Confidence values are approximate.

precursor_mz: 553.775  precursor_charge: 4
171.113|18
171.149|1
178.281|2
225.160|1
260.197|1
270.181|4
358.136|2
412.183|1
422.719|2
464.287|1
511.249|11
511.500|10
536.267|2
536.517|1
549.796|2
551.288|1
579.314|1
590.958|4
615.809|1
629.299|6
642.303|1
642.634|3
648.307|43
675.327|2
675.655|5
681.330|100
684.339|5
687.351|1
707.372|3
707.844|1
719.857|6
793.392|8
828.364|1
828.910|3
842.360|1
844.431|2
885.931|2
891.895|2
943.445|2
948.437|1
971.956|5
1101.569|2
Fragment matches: 260.20 y2, 464.29 y4, 579.31 y5, 707.37 y6, 844.43 y7, 422.72 y7 2+, 1101.57 y10, 551.29 y10 2+, 615.81 y11 2+, 684.34 y12 2+, 719.86 y13 2+, 793.39 y14 2+, 828.91 y15 2+, 885.93 y16 2+, 590.96 y16 3+, 943.45 y17 2+, 629.30 y17 3+, 971.96 y18 2+, 648.31 y18 3+, 681.33 y19 3+, 511.25 y19 4+, 171.11 b2, 270.18 b3, 675.33 y12-H2O 2+, 358.14 GDNA internal, 511.50 y19 4+ isotope
Peptide call: AVVGDNAFAHESGIHQDGFLK
Posterior probability: 0.99
Modified residues: none | Chemical formula: C98H146N28O31 | Calculated mass: 2211.0709 Da | Intensity explained: 90% | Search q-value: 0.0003 | Source protein: 2-isopropylmalate synthase (leuA, P94565) | Order not fixed by the main ion series: A1-V2, S12-I14, G18-F19, L20-K21

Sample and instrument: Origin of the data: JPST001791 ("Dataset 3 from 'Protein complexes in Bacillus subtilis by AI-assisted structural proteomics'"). Organism of origin: Bacillus subtilis subsp. subtilis str. 168. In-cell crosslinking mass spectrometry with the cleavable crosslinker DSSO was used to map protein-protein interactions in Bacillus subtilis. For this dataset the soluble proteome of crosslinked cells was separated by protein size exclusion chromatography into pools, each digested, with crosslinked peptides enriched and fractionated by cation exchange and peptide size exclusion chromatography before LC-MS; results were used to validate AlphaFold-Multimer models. Experimental condition: strain: 168; material: cells, soluble proteome; treatment: in-cell crosslinking with DSSO; extract: crosslinked peptides enriched by cation exchange and size exclusion chromatography. The proteins were cleaved with trypsin. Acquisition was done on Orbitrap Fusion Lumos.